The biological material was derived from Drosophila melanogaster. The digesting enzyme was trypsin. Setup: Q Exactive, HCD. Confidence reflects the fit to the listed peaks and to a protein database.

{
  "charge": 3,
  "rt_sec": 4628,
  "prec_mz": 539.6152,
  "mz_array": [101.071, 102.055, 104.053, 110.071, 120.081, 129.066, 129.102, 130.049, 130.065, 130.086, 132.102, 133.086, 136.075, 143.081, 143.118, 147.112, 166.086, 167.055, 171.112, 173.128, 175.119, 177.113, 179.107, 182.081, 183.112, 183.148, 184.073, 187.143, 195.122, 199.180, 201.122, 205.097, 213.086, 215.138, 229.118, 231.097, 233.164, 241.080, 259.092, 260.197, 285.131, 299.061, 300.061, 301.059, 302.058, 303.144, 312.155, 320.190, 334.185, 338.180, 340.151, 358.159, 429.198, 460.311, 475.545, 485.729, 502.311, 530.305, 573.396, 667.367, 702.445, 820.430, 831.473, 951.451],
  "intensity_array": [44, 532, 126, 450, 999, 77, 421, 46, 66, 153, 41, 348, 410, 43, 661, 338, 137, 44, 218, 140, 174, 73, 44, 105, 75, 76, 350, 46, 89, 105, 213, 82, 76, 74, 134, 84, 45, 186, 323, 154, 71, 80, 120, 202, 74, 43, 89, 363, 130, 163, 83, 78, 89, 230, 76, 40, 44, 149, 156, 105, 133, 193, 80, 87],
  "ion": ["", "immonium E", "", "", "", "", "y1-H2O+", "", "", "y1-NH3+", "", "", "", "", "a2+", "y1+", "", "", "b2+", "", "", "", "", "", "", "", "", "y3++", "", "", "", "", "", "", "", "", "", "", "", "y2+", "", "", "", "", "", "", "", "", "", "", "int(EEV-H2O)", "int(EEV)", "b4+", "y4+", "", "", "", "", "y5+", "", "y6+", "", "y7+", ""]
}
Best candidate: GIEEVEEEELSLLK, probability 0.99
Theoretical neutral mass: 1615.8192 Da
Mass error: +2.8 ppm
Matched intensity: 32%
Cleavages seen: 9 of 13
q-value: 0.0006
Protein: RNA cytidine acetyltransferase (l(1)G0020, Q9W3C1)
Protein positions: 644-657
Taxon: Drosophila melanogaster